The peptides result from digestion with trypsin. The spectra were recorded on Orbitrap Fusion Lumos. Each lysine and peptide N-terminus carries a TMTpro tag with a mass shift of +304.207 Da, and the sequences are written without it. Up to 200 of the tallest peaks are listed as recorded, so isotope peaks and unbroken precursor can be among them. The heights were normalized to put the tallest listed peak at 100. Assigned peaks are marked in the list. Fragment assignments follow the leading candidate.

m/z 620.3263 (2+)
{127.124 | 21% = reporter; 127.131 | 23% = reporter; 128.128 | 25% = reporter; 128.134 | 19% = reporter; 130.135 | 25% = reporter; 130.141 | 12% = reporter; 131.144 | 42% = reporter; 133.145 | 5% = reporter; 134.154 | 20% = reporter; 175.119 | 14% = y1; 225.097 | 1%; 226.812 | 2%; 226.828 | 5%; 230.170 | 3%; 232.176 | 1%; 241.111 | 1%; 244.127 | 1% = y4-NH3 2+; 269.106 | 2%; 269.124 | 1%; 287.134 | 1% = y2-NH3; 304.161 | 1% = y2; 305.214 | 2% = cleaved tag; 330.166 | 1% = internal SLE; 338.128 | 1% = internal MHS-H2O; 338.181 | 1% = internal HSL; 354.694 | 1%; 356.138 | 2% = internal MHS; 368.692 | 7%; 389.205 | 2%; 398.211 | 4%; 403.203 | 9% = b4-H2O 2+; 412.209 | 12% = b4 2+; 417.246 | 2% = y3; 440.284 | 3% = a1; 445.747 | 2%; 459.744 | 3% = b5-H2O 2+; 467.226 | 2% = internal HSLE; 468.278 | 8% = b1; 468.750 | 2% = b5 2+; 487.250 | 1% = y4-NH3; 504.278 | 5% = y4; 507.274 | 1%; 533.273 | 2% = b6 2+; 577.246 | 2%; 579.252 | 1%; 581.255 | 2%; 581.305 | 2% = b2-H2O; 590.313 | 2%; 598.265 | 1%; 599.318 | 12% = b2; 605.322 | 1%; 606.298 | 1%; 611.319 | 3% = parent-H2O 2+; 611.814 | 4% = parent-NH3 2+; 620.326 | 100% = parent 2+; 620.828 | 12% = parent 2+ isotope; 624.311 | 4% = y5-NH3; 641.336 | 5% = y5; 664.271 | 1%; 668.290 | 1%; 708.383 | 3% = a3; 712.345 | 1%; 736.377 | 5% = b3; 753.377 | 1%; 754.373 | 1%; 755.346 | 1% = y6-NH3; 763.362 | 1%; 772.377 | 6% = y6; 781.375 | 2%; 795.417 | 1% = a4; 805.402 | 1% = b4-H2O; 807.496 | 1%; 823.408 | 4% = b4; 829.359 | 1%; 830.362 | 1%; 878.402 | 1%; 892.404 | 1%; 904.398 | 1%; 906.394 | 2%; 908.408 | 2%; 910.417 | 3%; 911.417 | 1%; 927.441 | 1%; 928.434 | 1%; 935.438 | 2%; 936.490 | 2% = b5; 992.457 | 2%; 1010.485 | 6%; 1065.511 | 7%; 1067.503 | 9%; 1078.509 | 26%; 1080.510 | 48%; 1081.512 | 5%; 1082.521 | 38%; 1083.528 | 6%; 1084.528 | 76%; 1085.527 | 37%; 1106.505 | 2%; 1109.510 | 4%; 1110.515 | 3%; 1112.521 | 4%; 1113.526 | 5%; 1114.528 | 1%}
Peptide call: YMHSLER
Confidence in the match: firm
Modifications: only the fixed ones; Explained intensity: 56%; Residues whose order the peaks leave open: none